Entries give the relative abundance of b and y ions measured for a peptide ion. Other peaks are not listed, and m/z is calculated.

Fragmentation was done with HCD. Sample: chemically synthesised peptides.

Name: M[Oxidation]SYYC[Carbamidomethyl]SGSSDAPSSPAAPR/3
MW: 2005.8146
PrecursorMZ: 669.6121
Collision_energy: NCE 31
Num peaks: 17
172.108 10 y3(2+)
175.119 185 y1
235.075 126 b2
256.153 70 y5(2+)
272.172 134 y2
299.669 6 y6(2+)
391.711 451 y8(2+)
398.138 170 b3
414.246 56 y4
511.299 410 y5
561.201 140 b4
598.331 268 y6
685.363 282 y7
782.416 999 y8
853.453 40 y9
968.480 47 y10
1055.512 7 y11

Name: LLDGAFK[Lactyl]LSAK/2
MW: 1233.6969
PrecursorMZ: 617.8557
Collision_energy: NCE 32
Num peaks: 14
147.113 999 y1
218.150 337 y2
227.175 477 b2
305.182 130 y3
342.202 116 b3
399.224 40 b4
418.266 99 y4
447.258 88 y8(2+)
470.261 76 b5
765.451 177 y6
817.445 18 b7
893.509 98 y8
1008.536 456 y9
1121.620 85 y10

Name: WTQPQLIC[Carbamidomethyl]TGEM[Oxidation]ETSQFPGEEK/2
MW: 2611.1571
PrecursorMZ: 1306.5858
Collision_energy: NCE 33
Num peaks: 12
147.113 38 y1
276.155 101 y2
416.193 81 b3
462.219 144 y4
559.272 999 y5
641.304 47 b5
706.341 297 y6
754.388 56 b6
921.431 142 y8
1022.479 122 y9
1151.521 86 y10
1585.669 56 y14

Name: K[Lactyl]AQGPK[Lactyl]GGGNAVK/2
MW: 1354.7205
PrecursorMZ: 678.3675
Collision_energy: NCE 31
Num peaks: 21
147.113 293 y1
272.160 999 b2
317.218 11 y3
400.219 80 b3
450.251 12 y9(2+)
457.241 12 b4
478.762 4 y10(2+)
488.283 17 y5
520.262 11 b10(2+)
542.791 71 y11(2+)
545.304 19 y6
554.293 3 b5
555.781 17 b11(2+)
602.326 53 y7
605.315 7 b12(2+)
811.431 9 b7
868.452 3 b8
899.495 65 y9
956.516 88 y10
1084.575 30 y11
1155.612 15 y12

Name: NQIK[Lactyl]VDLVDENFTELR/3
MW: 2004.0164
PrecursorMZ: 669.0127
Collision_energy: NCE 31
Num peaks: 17
175.119 795 y1
209.126 157 y3(2+)
243.109 349 b2
288.203 151 y2
328.192 757 b5(2+)
385.706 108 b6(2+)
417.246 448 y3
491.782 59 b8(2+)
518.293 966 y4
556.309 914 b4
655.377 698 b5
665.362 665 y5
770.404 759 b6
779.405 859 y6
883.488 697 b7
1023.474 999 y8
1122.543 80 y9

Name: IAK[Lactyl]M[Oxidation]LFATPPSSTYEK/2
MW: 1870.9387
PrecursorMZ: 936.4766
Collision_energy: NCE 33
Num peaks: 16
147.113 31 y1
276.155 23 y2
385.245 213 b3
439.219 34 y3
532.280 135 b4
540.266 43 y4
627.298 41 y5
645.364 24 b5
714.330 34 y6
811.383 108 y7
908.436 999 y8
1009.484 240 y9
1080.521 195 y10
1227.589 197 y11
1340.673 100 y12
1487.709 43 y13

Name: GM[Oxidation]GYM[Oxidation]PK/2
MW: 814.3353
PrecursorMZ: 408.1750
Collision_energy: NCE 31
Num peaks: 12
147.113 233 y1
205.064 283 b2
244.166 914 y2
262.086 72 b3
277.636 19 y4(2+)
306.147 24 y5(2+)
379.664 62 y6(2+)
391.201 400 y3
425.149 15 b4
554.264 147 y4
572.184 29 b5
611.286 999 y5